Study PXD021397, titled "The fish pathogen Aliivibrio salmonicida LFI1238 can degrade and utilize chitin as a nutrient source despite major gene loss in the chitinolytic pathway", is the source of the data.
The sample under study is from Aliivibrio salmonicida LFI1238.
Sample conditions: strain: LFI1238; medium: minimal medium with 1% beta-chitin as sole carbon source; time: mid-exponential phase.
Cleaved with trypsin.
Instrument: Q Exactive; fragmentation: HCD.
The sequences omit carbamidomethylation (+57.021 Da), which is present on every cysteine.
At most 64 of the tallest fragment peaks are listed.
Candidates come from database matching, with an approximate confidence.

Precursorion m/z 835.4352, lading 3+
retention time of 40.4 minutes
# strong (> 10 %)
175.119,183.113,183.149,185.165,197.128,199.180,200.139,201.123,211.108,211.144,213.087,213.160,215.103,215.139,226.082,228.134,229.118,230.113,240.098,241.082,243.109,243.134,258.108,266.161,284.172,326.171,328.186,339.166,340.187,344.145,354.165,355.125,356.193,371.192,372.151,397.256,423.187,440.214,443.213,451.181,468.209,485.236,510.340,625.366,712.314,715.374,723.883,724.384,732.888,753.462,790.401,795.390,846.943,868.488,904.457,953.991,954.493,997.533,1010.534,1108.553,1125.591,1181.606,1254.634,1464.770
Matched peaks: 284.17 y2, 397.26 y3, 510.34 y4, 625.37 y5, 753.46 y6, 868.49 y7, 997.53 y8, 1125.59 y9, 1254.63 y10, 1464.77 y12, 732.89 y12^2, 790.40 y13^2, 846.94 y14^2, 904.46 y15^2, 953.99 y16^2, 1010.53 y17^2, 228.13 b2, 356.19 b3, 485.24 b4, 266.16 y2-H2O, 1108.55 y9-NH3, 723.88 y12-H2O^2, 211.11 b2-NH3, 339.17 b3-NH3, 468.21 b4-NH3, 795.39 b7-NH3, 200.14 a2, 183.15 internal PI-CO, 185.17 internal LV-CO, 201.12 internal DL-CO, 211.14 internal PI, 213.09 internal DP, 213.16 internal LV, 215.10 internal VD, 215.14 internal EL-CO, 229.12 internal DL, 230.11 internal QE-CO, 240.10 internal QE-H2O, 243.11 internal NQ, 243.13 internal EL, 258.11 internal QE, 326.17 internal LDP, 328.19 internal LVD, 340.19 internal PIE, 344.15 internal DLD, 371.19 internal QEL, 372.15 internal NQE, 443.21 internal VDLD, 712.31 internal PIEQED, 724.38 y12-H2O^2 iso1, 954.49 y16^2 iso1
Rank 1: LNQELVDLDPIEQEDKDLLHK
Match confidence: 99%
Other contenders: n/a
Monoisotopic mass: 2503.2806 Da; Cleavages seen: 17 of 20; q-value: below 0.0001; Source protein: Glutamate synthase [NADPH] large chain (gltB, B6EKZ4); Taxon: Aliivibrio salmonicida